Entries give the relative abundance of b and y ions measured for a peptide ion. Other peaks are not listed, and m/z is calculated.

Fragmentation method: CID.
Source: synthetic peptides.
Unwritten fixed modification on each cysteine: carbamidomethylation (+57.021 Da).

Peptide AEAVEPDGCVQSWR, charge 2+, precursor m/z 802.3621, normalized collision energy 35
272.124	5 (b3);
361.198	2 (y2);
371.193	6 (b4);
448.230	7 (y3);
500.235	16 (b5);
552.748	10 (y9^2);
576.289	6 (y4);
597.288	1 (b6);
617.269	5 (y10^2);
666.804	4 (y11^2);
675.357	3 (y5);
702.322	9 (y12^2);
712.315	2 (b7);
766.844	1 (y13^2);
769.336	1 (b8);
835.388	1 (y6);
892.409	5 (y7);
929.367	2 (b9);
1007.436	2 (y8);
1028.435	4 (b10);
1104.489	100 (y9);
1156.494	5 (b11);
1233.532	25 (y10);
1243.526	2 (b12);
1332.600	1 (y11);
1403.637	1 (y12);
1429.605	2 (b13)

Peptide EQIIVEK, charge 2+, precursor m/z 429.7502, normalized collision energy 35
147.113	3 (y1);
258.108	18 (b2);
276.155	72 (y2);
301.200	1 (y5^2);
365.229	1 (y6^2);
371.193	1 (b3);
375.224	100 (y3);
484.277	1 (b4);
488.308	35 (y4);
583.345	2 (b5);
601.392	17 (y5);
712.388	3 (b6);
729.451	1 (y6)

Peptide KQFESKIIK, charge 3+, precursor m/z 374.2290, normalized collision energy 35
129.084	27 (b2^2);
147.113	13 (y1);
187.144	2 (y3^2);
251.192	2 (y4^2);
257.161	2 (b2);
260.197	7 (y2);
267.140	1 (b4^2);
294.708	100 (y5^2);
310.656	2 (b5^2);
359.229	11 (y6^2);
373.281	1 (y3);
374.703	1 (b6^2);
404.229	2 (b3);
431.245	6 (b7^2);
432.763	8 (y7^2);
487.787	22 (b8^2);
496.792	21 (y8^2);
501.376	3 (y4);
533.272	19 (b4);
588.408	3 (y5);
620.304	2 (b5);
717.451	1 (y6);
748.399	1 (b6);
861.483	1 (b7);
864.519	1 (y7)